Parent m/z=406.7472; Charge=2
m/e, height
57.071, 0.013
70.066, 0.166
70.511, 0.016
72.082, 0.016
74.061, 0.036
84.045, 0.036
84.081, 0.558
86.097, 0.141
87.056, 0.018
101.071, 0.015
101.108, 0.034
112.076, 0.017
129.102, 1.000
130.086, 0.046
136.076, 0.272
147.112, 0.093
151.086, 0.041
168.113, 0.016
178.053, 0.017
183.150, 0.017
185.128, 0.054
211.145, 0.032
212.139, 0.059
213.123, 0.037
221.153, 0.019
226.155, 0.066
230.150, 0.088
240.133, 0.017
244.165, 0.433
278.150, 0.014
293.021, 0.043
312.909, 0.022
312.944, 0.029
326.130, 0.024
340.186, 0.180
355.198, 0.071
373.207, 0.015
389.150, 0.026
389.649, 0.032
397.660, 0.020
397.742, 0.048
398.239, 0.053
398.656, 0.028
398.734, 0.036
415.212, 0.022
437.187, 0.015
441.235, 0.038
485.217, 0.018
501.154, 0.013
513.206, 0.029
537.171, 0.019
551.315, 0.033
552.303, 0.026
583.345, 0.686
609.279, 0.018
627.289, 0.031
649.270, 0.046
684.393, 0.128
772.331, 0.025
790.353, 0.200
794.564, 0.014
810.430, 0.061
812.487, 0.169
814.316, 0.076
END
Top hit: KTPLEPK
Est. probability: 0.99
Could also be: none close
Modifications: none; Chemical formula: C37H65N9O11; Precursor mass error: -0.6 ppm; Share of listed intensity explained: 74%; Bond coverage: 5 of 6; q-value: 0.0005; Neutral mass: 811.480 Da; Residues whose order the peaks leave open: P3-L4
Peak identities: y1 147.112, y2 244.165, y3 373.207, y5 583.345, y6 684.393, b2 230.150, y1-H2O 129.102, y1-NH3 130.086, y2-H2O 226.155, y3-H2O 355.198, b2-H2O 212.139, b2-NH3 213.123, b5-H2O 551.315, b5-NH3 552.303, a1 101.108, p-H2O²⁺ 397.742, p 812.487, internal PLE 340.186, internal TPLE 441.235, imm. P 70.066, imm. T 74.061, imm. E-H2O 84.045, imm. K-NH3 84.081, imm. L/I 86.097

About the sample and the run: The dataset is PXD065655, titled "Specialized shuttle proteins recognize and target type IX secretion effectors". The biological source of the sample is Flavobacterium johnsoniae. Sample details: strain: CJ1827 (streptomycin-resistant derivative of ATCC 17061); material: cell lysate; medium: Casitone Yeast Extract (CYE); extract: anti-GFP co-immunoprecipitation after DSSO cross-linking. Digest: trypsin. The measurements were made on Q Exactive Plus. Where isotope peaks gave a fragment's charge, it was converted to its singly charged m/z.